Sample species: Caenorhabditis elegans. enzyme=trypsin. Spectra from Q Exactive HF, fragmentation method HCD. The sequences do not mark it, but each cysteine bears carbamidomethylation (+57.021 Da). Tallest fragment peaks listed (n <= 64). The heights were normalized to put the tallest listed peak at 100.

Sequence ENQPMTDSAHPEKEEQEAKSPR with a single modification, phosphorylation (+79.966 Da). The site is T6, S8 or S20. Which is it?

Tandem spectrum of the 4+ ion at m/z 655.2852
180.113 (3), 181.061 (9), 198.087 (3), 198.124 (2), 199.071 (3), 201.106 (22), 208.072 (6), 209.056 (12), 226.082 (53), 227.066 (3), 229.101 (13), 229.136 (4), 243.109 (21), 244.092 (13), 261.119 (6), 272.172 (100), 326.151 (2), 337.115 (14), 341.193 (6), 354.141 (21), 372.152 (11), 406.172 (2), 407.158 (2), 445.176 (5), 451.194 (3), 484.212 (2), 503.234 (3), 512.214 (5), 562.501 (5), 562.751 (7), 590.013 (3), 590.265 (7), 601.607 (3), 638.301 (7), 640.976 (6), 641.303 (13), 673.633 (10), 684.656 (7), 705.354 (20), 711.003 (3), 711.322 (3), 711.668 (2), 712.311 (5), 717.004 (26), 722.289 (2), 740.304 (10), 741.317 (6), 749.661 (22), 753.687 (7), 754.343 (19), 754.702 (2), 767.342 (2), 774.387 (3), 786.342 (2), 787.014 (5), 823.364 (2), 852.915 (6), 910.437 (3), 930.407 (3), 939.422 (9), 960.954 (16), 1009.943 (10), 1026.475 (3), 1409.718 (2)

S20 fits y5 at 638.301, y10^2+ at 641.303 and y12^2+ at 754.343; the alternative, S8, fails to. The signal assigned to y5 at 638.301, y10^2+ at 641.303 and y12^2+ at 754.343 is compatible with S20 and not with T6. The site turns out to be S20: ENQPMTDSAHPEKEEQEAKS[Phospho]PR.

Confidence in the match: almost certain
Fragment assignments: 272.172 (y2), 638.301 (y5), 767.342 (y6), 641.303 (y10^2+), 754.343 (y12^2+), 503.234 (y12^3+), 601.607 (y15^3+), 1009.943 (y17^2+), 673.633 (y17^3+), 749.661 (y19^3+), 562.501 (y19^4+), 244.092 (b2), 372.152 (b3), 341.193 (y3-98), 1409.718 (y12-98), 705.354 (y12-98^2+), 852.915 (y15-98^2+), 910.437 (y16-98^2+), 960.954 (y17-98^2+), 1026.475 (y18-98^2+), 226.082 (b2-18), 227.066 (b2-17), 354.141 (b3-18), 451.194 (b4-18), 201.106 (int(PM-28)), 229.101 (int(PM)), 243.109 (int(NQ)), 445.176 (int(PMTD)), 562.751 (y19^4+ M+1)